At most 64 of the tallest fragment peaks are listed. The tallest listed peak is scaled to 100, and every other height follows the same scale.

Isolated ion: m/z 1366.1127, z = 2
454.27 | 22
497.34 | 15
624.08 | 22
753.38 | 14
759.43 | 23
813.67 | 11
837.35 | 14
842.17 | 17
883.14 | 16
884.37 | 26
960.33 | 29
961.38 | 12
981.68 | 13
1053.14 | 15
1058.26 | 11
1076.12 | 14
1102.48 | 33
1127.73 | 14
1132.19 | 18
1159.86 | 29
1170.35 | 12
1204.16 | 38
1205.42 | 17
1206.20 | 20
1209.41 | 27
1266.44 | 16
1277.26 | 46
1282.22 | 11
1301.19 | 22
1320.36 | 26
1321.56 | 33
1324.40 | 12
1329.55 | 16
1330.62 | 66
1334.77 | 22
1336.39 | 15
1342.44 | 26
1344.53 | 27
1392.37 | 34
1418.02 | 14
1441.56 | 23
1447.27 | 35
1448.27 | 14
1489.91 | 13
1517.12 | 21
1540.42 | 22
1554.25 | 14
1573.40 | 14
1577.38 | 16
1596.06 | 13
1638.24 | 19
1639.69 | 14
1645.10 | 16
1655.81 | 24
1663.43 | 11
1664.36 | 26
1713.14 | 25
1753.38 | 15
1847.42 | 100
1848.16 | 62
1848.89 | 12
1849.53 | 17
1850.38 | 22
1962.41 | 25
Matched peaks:
mz,ion
960.33,y9
1204.16,y11 +ED
1447.27,y14 +GAD
1663.43,y16 +SE
1847.42,y18 +PS
1102.48,y22²⁺
884.37,b10
1058.26,y10-NH3
624.08,b7-H2O
1266.44,b14-H2O
1324.40,b15-NH3
961.38,y9 iso1
1448.27,y14 iso1
Match: GAVSVDIGANPSSEGADEDEGVDDQAVK
ID confidence: 0.90
Precursor error: +0.2 ppm
Intensity explained: 25%
Backbone bonds with an ion: 6 of 27
Protein match: TCTP domain-containing protein (KP509_36G052900, A0A8T2QBY6)
Species: Ceratopteris richardii
Stretches of unproven order: G1-D6, I7-N10, P11-S12, S13-E14, G15-D17, E18-D19, E20-K28

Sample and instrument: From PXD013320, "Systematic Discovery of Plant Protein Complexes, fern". Sample origin: Ceratopteris richardii. The protein sample was treated with trypsin for digestion. Acquisition instrument: Orbitrap Fusion. Fragment masses are of low resolution, good to about 0.5 m/z.